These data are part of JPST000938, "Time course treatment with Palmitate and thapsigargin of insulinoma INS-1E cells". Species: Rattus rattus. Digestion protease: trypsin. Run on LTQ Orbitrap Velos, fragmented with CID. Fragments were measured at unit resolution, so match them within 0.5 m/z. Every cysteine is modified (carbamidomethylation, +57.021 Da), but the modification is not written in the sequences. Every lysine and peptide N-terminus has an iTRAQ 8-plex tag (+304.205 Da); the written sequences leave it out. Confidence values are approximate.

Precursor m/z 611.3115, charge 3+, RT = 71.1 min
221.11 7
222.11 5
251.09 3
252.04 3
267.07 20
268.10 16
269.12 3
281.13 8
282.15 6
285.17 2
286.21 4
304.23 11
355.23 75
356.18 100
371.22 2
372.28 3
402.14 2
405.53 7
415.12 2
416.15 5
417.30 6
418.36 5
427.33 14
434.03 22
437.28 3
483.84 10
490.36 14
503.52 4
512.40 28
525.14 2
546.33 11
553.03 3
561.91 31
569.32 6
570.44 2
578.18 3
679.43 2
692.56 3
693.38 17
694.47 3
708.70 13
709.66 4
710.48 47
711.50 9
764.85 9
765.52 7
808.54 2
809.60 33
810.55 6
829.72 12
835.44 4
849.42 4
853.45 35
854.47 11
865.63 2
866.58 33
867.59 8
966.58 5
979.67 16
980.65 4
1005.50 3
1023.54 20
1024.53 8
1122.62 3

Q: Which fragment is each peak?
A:
* 304.23 = y2
* 417.30 = y3
* 546.33 = y4
* 693.38 = y5
* 853.45 = y6
* 427.33 = y6++
* 966.58 = y7
* 483.84 = y7++
* 1023.54 = y8
* 512.40 = y8++
* 1122.62 = y9
* 561.91 = y9++
* 710.48 = b3
* 809.60 = b4
* 866.58 = b5
* 434.03 = b5++
* 979.67 = b6
* 490.36 = b6++
* 708.70 = b9++
* 764.85 = b10++
* 829.72 = b11++
* 286.21 = y2-H2O
* 835.44 = y6-H2O
* 1005.50 = y8-H2O
* 692.56 = b3-H2O
* 569.32 = a2
* 694.47 = y5 M+1
* 711.50 = b3 M+1
* 810.55 = b4 M+1
* 854.47 = y6 M+1
* 867.59 = b5 M+1
* 980.65 = b6 M+1
* 1024.53 = y8 M+1

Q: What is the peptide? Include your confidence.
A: {"EYIVGLCM[+15.9949]EIER": 0.99}

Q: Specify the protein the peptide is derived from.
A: Coatomer subunit alpha (Copa, G3V6T1, Rattus norvegicus), residues 1062 to 1073.

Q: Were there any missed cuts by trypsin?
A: There are none.